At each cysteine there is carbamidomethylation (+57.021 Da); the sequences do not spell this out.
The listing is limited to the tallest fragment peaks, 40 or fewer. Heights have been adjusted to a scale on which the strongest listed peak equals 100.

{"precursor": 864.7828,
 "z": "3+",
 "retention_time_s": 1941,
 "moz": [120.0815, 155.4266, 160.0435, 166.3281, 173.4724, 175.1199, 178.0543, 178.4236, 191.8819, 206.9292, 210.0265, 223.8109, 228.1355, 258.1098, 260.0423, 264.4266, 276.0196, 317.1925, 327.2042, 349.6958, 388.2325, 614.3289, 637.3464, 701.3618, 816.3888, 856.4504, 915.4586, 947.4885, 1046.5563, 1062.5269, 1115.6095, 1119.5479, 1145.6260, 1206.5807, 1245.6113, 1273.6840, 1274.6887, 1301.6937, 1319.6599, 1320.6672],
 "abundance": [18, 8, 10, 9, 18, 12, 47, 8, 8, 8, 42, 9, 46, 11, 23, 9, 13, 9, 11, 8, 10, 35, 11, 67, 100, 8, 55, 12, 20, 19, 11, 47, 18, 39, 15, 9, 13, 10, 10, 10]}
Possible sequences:
#1 INVETFKDVVQLSGFVDSPEAAAR | 0.99
PTMs: none; Chemical formula: C115H182N30O38; Intensity explained: 67%; Bond coverage: 16 of 23; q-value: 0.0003; Precursor neutral mass: 2591.327 Da; Termini: one end was not made by the enzyme; Order not fixed by the main ion series: I1-N2, E4-D8, P19-E20
Identified fragments: F immonium 120.0815, y1 175.1199, b2 228.1355, y3 317.1925, b3 327.2042, y4 388.2325, y6 614.3289, b11++ 637.3464, y7 701.3618, y8 816.3888, y9 915.4586, b8 947.4885, b9 1046.5563, y10 1062.5269, y11 1119.5479, b10 1145.6260, y12 1206.5807, b11 1273.6840, b11 M+1 1274.6887, y13 1319.6599, y13 M+1 1320.6672

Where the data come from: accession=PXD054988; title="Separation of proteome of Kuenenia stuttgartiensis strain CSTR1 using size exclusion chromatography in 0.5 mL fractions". Source organism: Candidatus Kuenenia stuttgartensis. The sample: run type: fraction series; strain: CSTR1; material: cell extract; extract: size exclusion fraction F3 (0.5 mL); fraction: F3. The protease here was trypsin. Data were collected with HCD fragmentation on Orbitrap Fusion.